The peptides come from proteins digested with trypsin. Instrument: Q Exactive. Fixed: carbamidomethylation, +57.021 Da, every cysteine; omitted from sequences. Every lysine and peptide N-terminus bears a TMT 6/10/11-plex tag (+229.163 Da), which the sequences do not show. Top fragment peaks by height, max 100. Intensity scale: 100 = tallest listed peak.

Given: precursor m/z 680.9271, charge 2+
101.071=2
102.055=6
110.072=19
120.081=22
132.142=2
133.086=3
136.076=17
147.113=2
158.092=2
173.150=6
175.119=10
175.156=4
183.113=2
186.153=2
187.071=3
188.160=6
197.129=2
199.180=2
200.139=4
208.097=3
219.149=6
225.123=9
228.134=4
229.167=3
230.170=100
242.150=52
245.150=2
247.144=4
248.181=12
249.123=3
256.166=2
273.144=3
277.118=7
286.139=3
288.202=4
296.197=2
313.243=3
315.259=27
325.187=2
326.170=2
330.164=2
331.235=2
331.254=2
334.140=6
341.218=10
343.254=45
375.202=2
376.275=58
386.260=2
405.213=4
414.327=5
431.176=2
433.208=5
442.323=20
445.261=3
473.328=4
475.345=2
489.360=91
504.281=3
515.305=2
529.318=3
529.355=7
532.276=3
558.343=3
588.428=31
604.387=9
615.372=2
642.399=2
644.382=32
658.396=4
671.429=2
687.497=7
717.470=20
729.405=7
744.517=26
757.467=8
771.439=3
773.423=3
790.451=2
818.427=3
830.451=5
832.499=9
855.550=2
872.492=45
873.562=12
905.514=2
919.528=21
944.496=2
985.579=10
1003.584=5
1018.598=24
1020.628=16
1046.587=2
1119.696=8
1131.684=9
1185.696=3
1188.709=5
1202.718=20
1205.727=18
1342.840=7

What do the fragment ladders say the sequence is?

Since the precursor at m/z 680.9271 has charge 2+, its neutral mass is 1359.840 Da.

The y series is read from the C-terminus and starts from water plus a proton (19.018):
y1 376.275: +357.257 = K(+229.16)
y2 489.360: +113.085 = L/I
y3 604.387: +115.027 = D
y4 717.470: +113.083 = L/I
y5 832.499: +115.029 = D
y6 919.528: +87.029 = S
y7 1018.598: +99.070 = V
MH+ - last y ion: 342.25 = L/I with the terminal +229.16

b fragments, read from the N-terminus, starting with one proton (1.007):
b1 343.254: +342.247 = L/I with the terminal +229.16
b2 442.323: +99.069 = V
b3 529.355: +87.032 = S
b4 644.382: +115.027 = D
b5 757.467: +113.085 = L/I
b6 872.492: +115.025 = D
b7 985.579: +113.087 = L/I
From the last b ion to the whole peptide (MH+, less water): 357.26 = K(+229.16)

Peptide matched to the spectrum: IVSDLDLK, computed mass 1359.838 Da. The ladders do not distinguish L from I.

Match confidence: 99%
Labelled peaks:
230.170	tag ion
315.259	a1
343.254	b1
376.275	y1
414.327	a2
431.176	internal-SDLD
442.323	b2
489.360	y2
529.355	b3
604.387	y3
644.382	b4
717.470	y4
757.467	b5
832.499	y5
872.492	b6
919.528	y6
985.579	b7
1018.598	y7